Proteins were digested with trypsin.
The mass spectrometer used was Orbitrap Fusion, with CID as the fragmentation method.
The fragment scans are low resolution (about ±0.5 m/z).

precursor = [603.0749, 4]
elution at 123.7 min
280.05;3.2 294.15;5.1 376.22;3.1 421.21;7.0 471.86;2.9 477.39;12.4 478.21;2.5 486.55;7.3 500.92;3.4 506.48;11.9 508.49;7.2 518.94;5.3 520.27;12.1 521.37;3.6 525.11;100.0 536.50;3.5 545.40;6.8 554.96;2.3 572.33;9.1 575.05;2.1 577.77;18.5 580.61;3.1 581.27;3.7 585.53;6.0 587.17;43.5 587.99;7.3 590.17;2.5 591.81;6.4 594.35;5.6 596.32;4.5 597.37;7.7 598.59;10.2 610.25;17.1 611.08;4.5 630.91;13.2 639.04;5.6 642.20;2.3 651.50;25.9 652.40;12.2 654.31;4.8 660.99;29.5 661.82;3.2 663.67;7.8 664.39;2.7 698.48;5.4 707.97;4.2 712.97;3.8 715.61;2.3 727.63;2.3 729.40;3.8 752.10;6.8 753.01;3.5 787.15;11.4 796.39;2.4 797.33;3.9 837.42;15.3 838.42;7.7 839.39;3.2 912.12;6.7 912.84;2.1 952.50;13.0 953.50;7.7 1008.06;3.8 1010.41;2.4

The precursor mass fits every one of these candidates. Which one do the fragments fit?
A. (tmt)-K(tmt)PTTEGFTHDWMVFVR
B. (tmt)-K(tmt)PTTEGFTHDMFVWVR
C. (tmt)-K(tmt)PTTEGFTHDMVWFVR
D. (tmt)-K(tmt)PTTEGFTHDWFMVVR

(A)
Matches among the b and y ions: 20 for A, 16 for B, 17 for C and 17 for D.

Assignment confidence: 99%
Ion assignments: {"y3": 421.21, "y4": 520.27, "y6": 837.42, "y7": 952.50, "y8²⁺": 545.40, "b7²⁺": 610.25, "b8²⁺": 660.99, "b9²⁺": 729.40, "b10²⁺": 787.15, "b10³⁺": 525.11, "b11³⁺": 587.17, "b12³⁺": 630.91, "p-H2O⁴⁺": 598.59, "y4 M+1": 521.37, "y6 M+1": 838.42, "y7 M+1": 953.50}